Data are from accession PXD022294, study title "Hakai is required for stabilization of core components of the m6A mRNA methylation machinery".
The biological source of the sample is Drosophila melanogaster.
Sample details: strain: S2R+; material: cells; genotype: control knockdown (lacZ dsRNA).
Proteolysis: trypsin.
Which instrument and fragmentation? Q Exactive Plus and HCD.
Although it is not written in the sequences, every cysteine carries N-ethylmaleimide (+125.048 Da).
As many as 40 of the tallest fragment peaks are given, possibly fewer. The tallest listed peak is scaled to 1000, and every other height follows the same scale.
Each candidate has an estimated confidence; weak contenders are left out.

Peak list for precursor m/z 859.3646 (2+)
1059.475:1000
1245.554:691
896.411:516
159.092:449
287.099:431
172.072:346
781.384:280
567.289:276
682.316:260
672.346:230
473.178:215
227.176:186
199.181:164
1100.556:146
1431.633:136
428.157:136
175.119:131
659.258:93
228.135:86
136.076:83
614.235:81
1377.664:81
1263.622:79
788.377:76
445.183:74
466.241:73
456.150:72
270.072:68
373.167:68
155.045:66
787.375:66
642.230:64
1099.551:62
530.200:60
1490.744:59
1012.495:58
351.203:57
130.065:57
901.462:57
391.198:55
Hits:
1. NGDWWYDVDTYQR (confidence 99%)
Modified residues: none
Elemental formula: C78H100N20O25
Theoretical neutral mass: 1716.7168 Da
Precursor mass error: -1.3 ppm
Bonds covered: 10 of 12
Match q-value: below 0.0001
Peak annotations:
- 136.076: imm Y
- 155.045: b2-NH3
- 159.092: imm W
- 172.072: b2
- 175.119: y1
- 270.072: b3-NH3
- 287.099: b3
- 373.167: internal WW
- 391.198: y6²⁺
- 445.183: a4
- 456.150: b4-NH3
- 466.241: y3
- 473.178: b4
- 567.289: y4
- 642.230: b5-NH3
- 659.258: b5
- 682.316: y5
- 781.384: y6
- 896.411: y7
- 1059.475: y8
- 1245.554: y9
- 1431.633: y10
Probably mixed in: LILNYAQIDPSHFGK/2 at m/z 858.46, with b2 227.176, y3 351.203, y6 672.346, y7 787.375, y10 1099.551